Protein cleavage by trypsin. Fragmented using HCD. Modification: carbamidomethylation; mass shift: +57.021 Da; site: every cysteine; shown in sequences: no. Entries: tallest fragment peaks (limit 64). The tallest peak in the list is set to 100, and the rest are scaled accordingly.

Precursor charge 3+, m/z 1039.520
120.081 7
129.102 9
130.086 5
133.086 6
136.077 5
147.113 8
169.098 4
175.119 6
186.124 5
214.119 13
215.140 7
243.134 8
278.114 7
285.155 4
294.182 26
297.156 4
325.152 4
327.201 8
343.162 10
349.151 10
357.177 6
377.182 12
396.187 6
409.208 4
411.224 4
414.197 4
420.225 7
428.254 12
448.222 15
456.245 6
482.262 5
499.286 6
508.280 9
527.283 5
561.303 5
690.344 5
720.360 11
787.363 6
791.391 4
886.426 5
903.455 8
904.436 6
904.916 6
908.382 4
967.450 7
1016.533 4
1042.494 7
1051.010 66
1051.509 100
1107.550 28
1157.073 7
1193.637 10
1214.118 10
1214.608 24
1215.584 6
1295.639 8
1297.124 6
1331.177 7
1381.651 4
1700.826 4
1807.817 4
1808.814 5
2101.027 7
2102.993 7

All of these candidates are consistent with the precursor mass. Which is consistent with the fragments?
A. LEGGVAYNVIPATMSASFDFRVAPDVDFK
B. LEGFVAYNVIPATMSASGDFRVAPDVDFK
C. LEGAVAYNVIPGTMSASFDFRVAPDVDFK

A fits best.

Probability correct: 0.99
Peak labels: y1 = 147.113, y2 = 294.182, y3 = 409.208, y4 = 508.280, y6 = 720.360, y7 = 791.391, y10 = 1193.637, y15 = 1700.826, y19 = 2101.027, y19++ = 1051.010, y20++ = 1107.550, y21++ = 1157.073, y22++ = 1214.118, y23++ = 1295.639, y24++ = 1331.177, b2 = 243.134, b4 = 357.177, b5 = 456.245, b6 = 527.283, b7 = 690.344, b9 = 903.455, b10 = 1016.533, y1-H2O = 129.102, y1-NH3 = 130.086, y19-NH3++ = 1042.494, b8-NH3 = 787.363, b9-NH3 = 886.426, a2 = 215.140, a5 = 428.254, a6 = 499.286, PA internal = 169.098, NV-CO internal = 186.124, NV internal = 214.119, YN internal = 278.114, GGVA internal = 285.155, NVI internal = 327.201, EGGV internal = 343.162, AYN internal = 349.151, YNV internal = 377.182, VAYN internal = 448.222, imm(F) = 120.081, imm(Y) = 136.077, y19++ iso1 = 1051.509